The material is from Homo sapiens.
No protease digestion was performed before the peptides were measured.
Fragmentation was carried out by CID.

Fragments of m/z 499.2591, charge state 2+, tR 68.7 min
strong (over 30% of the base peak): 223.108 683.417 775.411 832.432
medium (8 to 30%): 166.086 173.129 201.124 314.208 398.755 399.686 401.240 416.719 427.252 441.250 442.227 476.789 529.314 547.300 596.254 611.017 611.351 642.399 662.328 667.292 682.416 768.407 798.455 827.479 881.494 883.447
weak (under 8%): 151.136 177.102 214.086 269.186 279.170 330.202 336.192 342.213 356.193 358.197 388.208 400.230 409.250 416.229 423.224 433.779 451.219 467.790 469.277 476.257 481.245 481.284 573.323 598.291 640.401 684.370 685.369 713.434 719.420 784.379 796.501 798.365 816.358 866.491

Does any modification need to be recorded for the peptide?
No modifications to list.

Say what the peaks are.
mz,ion
775.41,b7
832.43,b8
223.11,y2
166.09,y1
662.33,b6
416.72,b8++
547.30,b5
336.19,y3
400.23,b4
451.22,y4
388.21,b7++
598.29,y5

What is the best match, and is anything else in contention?
GRSVFDIGF
Reliability: confident, 99%
Likely co-fragmented peptide: VANAIIHLF (2+, m/z 499.30): y2 279.17, b4 356.19, y3 416.23, b5 469.28, y4 529.31, y5 642.40, y6 713.43, b7 719.42, y7 827.48